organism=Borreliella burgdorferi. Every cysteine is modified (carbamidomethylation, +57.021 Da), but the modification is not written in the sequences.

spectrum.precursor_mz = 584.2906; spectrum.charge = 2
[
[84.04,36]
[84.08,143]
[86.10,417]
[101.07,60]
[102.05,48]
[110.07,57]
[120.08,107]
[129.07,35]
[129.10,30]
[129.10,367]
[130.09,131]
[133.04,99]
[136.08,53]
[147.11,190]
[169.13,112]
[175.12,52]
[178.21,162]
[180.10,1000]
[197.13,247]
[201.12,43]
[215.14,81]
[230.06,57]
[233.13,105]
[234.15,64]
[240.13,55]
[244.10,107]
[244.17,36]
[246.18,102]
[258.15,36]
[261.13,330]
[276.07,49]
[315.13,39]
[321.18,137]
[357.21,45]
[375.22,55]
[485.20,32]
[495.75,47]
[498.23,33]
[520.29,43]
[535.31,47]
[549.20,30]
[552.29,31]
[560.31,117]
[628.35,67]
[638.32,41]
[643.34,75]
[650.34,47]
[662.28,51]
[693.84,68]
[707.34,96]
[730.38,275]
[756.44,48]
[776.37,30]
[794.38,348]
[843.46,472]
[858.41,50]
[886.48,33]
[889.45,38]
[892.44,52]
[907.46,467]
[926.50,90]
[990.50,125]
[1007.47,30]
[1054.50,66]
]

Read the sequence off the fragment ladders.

The precursor at m/z 584.2906 with charge 2+ has a neutral mass of 1166.567 Da.

y-ion ladder, read starting at the C-terminus, from H2O plus a proton (19.018):
y1 147.11: +128.09 = K
y2 246.18: +99.07 = V
y3 375.22: +129.04 = E
y5 560.31: +185.09 = possibly A + N, or G + Q (order not shown)
y6 707.34: +147.03 = M(+15.99)
y7 794.38: +87.04 = S
y8 907.46: +113.08 = L/I
y9 1054.50: +147.04 = M(+15.99)
Step from the last y ion to MH+: 113.07 = L/I

What the steps support is LM[+15.9949]LSM[+15.9949][185.09 Da]EVK; they leave the rest open. L is written for L/I.

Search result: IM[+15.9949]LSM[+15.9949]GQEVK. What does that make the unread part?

GQ weighs 185.080, for the gap of 185.09.
The whole peptide comes to 1166.568 Da, against 1166.567 measured.

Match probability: 99%
Annotation: immonium E-H2O at 84.04, immonium K-NH3 at 84.08, immonium L/I at 86.10, immonium Q at 101.07, immonium E at 102.05, y1-H2O at 129.10, y1-NH3 at 130.09, y1 at 147.11, b2-CH4SO at 197.13, a2 at 233.13, y2 at 246.18, b2 at 261.13, int(GQE) at 315.13, y3-H2O at 357.21, y3 at 375.22, p-CH4SO++ at 552.29, y5 at 560.31, y6-CH4SO at 643.34, y6 at 707.34, y7-CH4SO at 730.38, y7-H2O at 776.37, y7 at 794.38, y8-CH4SO at 843.46, b8-CH4SO at 858.41, y8-H2O at 889.45, y8 at 907.46, y9-CH4SO at 990.50, y9 at 1054.50